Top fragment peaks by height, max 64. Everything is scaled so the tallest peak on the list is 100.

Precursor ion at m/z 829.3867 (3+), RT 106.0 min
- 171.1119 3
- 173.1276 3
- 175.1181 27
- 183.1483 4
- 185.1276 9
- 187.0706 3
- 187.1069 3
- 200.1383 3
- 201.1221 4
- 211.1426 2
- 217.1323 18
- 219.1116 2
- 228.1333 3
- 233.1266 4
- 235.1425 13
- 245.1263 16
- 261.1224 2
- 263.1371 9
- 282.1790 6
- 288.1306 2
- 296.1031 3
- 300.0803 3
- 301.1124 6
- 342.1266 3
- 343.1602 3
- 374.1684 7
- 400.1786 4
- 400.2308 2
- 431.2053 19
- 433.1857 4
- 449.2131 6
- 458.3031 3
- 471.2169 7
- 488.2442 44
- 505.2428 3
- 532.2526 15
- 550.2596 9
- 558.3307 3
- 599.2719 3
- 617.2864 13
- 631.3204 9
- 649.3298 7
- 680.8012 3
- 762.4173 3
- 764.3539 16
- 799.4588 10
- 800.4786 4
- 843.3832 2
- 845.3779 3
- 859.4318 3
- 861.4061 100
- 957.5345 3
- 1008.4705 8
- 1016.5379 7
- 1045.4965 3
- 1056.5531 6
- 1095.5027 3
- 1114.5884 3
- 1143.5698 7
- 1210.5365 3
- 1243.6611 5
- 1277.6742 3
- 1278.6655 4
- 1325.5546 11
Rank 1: VYWTVINDAVDDSFPFEPTDR (99%)
Elemental formula: C114H160N26O37 | Monoisotopic mass: 2485.1438 Da | Precursor error: -2.2 ppm | Explained intensity: 76% | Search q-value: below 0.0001 | Protein: Uncharacterized protein (PANT1444_LOCUS17875, A0A7S0HXQ1) | Order taken from the database: V1-Y2, N7-V10, P18-D20
Peak identities:
y7 861.4061
y4 488.2442
y1 175.1181
y7++ 431.2053
y6 764.3539
b2-H2O 245.1263
b4-H2O 532.2526
y5 617.2864
a2 235.1425
y11 1325.5546
b4 550.2596
b5-H2O 631.3204
b2 263.1371
y8 1008.4705
y3-NH3 374.1684
b10-H2O 1143.5698
b5 649.3298
y4-NH3 471.2169
internal-NDA 301.1124
b3 449.2131
internal-TV 201.1221
internal-NDAV 400.1786
internal-TV-CO 173.1276
y9 1095.5027
internal-IN-CO 200.1383
internal-IN 228.1333
y10 1210.5365
internal-AV 171.1119
y5-H2O 599.2719
b6 762.4173
internal-DA 187.0706
b9-NH3 1045.4965
b7-NH3 859.4318
internal-IND 343.1602
internal-WT 288.1306
y7-H2O 843.3832

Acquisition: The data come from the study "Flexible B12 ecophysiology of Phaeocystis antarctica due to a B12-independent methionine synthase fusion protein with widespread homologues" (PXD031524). Sample from Phaeocystis antarctica. Peptides were produced with trypsin as the protease. Acquisition instrument: Q Exactive.